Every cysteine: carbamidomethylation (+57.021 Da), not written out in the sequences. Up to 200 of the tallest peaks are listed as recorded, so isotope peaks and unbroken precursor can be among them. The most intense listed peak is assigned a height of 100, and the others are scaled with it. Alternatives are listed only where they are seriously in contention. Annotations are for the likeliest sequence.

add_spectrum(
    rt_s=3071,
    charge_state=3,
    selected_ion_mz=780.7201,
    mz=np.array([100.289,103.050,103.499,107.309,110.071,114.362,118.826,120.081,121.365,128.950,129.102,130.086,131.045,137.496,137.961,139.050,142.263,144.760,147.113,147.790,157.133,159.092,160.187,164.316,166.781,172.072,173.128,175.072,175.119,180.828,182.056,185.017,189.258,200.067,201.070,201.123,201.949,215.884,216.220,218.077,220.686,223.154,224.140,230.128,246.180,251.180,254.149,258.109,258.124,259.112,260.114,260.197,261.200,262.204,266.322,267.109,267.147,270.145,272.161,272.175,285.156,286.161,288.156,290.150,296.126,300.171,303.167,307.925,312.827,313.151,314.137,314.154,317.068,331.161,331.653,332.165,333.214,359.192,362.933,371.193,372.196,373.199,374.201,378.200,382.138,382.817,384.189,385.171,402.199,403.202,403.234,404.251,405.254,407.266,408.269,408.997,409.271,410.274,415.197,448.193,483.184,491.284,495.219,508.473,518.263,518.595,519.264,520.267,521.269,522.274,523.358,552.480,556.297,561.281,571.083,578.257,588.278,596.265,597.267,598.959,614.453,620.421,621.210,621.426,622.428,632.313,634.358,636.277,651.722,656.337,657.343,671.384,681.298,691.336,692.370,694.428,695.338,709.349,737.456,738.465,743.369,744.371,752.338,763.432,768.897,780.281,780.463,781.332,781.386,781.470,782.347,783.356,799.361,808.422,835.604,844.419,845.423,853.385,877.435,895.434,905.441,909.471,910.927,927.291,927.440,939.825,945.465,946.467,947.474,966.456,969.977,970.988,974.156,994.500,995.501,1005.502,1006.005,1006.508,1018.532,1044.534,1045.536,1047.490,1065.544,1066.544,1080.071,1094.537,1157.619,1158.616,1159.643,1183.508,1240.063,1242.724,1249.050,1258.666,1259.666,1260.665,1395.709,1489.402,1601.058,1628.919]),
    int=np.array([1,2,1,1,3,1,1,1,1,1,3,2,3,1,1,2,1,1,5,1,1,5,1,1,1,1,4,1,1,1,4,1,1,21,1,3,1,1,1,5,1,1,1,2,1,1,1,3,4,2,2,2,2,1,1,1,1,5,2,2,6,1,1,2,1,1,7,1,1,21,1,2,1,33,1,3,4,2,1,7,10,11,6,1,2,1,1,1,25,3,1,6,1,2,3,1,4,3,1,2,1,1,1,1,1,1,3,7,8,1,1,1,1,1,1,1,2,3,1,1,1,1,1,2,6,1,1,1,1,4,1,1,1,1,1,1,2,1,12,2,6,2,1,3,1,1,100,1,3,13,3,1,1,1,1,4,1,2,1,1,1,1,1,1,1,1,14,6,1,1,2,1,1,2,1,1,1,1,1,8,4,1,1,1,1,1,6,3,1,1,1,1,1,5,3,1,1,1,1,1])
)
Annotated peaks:
103.05  a1+
110.07  Imm-H
129.10  y1-H2O+
130.09  y1-NH3+
131.05  b1+
147.11  y1+
159.09  Imm-W
173.13  int. SL-CO
200.07  b2-H2O+
201.07  b2-H2O+ M+1
201.12  int. SL
218.08  b2+
230.13  int. AW-CO
246.18  y2+
254.15  int. SLA-H2O
258.12  int. AW
267.11  int. EH
272.16  int. SLA
272.18  int. WL-CO
300.17  int. WL
303.17  a3+
313.15  b3-H2O+
314.15  b3-H2O+ M+1
331.16  b3+
332.17  b3+ M+1
333.21  y3+
374.20  a4+
382.14  int. DEH
384.19  b4-H2O+
402.20  b4+
403.20  b4+ M+1
404.25  y4+
405.25  y4+ M+1
415.20  int. WLD
483.18  int. DEHT
495.22  int. LDEH
588.28  b5+
656.34  y6+
657.34  y6+ M+1
743.37  y7+
744.37  y7+ M+1
844.42  y8+
845.42  y8+ M+1
945.47  y9+
946.47  y9+ M+1
947.47  y9+ M+2
969.98  y17++
1005.50  y18++
1006.01  y18++ M+1
1006.51  y18++ M+2
1044.53  y10+
1045.54  y10+ M+1
1157.62  y11+
1158.62  y11+ M+1
1258.67  y12+
1259.67  y12+ M+1
1260.67  y12+ M+2
Candidates:
* [Carbamyl]-SSLAWLDEHTLVTTSHDASVK (secure)
Formula: C101H158N28O36
Share of listed intensity explained: 45%
Bond coverage: 16 of 20
Organism: Homo sapiens
Precursor neutral mass: 2339.138 Da
Residues the ladder does not order: L6-H9, H16-D17

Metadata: Sample: Homo sapiens. Sample details: clinical group: histologically normal; time: adult; material: monocytes; extract: basic reversed-phase peptide fractionation; method: basic reversed-phase fractionation, LTQ Orbitrap Velos; fraction: 13. Fragmentation = HCD.